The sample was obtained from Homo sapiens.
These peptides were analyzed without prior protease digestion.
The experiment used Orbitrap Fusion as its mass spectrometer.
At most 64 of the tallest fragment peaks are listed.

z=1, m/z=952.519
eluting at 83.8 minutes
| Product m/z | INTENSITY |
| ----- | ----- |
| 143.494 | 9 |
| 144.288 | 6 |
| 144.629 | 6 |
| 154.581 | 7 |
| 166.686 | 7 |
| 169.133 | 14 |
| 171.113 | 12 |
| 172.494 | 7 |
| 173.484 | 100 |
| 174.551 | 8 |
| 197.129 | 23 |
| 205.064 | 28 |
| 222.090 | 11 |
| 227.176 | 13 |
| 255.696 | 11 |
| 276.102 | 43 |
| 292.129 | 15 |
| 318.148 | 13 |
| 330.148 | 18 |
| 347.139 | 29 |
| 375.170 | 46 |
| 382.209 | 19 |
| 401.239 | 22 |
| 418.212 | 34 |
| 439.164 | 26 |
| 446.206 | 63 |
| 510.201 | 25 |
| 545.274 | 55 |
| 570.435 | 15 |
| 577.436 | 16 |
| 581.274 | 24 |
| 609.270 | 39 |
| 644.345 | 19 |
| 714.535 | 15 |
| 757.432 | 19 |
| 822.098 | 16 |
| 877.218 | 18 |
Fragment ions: {"b2": 171.113, "y2-H2O": 227.176, "M[Oxidation]GA internal": 276.102, "GAY internal": 292.129, "b3": 318.148, "b4": 375.170, "b5-CH4SO": 382.209, "a5": 418.212, "M[Oxidation]GAY internal": 439.164, "b5": 446.206, "b6-CH4SO": 545.274, "a6": 581.274, "b6": 609.270, "b7-CH4SO": 644.345}
Peptide matches:
1. AVM[Oxidation]GAYVLL (very high)
Modified residues: oxidation on M3
Chemical formula: C44H73N9O12S
Backbone bonds with an ion: 5 of 8
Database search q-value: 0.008